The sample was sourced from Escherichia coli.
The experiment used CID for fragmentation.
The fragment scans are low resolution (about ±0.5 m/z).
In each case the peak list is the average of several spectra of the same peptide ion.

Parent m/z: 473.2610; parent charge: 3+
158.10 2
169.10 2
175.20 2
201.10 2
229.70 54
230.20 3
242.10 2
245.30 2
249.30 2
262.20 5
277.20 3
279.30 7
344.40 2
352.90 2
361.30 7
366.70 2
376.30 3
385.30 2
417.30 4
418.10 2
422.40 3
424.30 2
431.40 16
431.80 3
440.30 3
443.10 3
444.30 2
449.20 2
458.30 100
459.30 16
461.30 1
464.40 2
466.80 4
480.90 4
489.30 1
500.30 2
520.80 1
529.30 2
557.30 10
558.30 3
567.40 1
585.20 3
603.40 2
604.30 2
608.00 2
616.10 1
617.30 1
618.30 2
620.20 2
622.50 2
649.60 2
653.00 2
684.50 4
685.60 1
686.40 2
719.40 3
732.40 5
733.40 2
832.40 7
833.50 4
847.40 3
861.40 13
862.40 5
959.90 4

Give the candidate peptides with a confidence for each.
LKDLDFEVPVSR
Confidence: confident
Runners-up: none

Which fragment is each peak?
{"y1": 175.20, "y4++": 229.70, "y2": 262.20, "y5++": 279.30, "y3": 361.30, "y7++": 417.30, "b7++": 431.40, "y4-H2O": 440.30, "y4": 458.30, "y4 M+1": 459.30, "b8++": 480.90, "b9++": 529.30, "y5 or a5": 557.30, "b11++": 622.50, "y6": 686.40, "b6": 732.40, "b6 M+1": 733.40, "b7": 861.40, "b7 M+1": 862.40}

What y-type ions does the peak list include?
y1, y2, y3, y4, y5, y6 and y7.

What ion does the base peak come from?
That peak, m/z 458.30, is y4: the last 4 residues (PVSR), charge 1+.